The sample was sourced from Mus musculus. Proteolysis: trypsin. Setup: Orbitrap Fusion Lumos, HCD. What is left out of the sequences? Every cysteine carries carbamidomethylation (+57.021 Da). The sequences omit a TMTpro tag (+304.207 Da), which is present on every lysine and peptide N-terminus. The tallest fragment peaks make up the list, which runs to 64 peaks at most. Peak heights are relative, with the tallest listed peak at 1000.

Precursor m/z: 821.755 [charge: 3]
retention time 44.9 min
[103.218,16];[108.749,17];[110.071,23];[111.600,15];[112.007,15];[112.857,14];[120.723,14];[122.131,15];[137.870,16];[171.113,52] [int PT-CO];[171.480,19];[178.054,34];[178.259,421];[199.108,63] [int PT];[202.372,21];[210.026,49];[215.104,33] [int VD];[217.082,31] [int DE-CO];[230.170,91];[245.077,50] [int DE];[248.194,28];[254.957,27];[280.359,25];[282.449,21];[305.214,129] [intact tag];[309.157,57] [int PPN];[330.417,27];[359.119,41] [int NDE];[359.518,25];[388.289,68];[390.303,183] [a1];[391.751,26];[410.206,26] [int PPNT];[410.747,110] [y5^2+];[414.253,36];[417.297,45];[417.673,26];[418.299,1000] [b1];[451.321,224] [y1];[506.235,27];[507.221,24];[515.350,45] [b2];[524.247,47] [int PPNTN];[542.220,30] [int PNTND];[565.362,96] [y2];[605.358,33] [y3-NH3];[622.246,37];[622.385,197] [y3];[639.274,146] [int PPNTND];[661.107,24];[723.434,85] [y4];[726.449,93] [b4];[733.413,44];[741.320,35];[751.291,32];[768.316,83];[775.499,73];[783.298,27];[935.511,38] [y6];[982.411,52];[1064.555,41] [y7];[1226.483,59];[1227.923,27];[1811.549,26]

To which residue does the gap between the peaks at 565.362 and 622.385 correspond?
The gap is 57.023, which matches glycine (G), residue mass 57.021.

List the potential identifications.
LPPNTNDEVDEDPTGNK (confidence 0.99)

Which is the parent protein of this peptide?
Splicing factor 3B subunit 3 (Sf3b3, Q921M3), residues 1058 to 1074.

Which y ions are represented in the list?
y1, y2, y3, y4, y5, y6 and y7.

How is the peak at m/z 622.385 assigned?
m/z 622.385: y3, the last 3 residues (GNK), charge 1+.

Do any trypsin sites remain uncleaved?
Missed cleavages: none.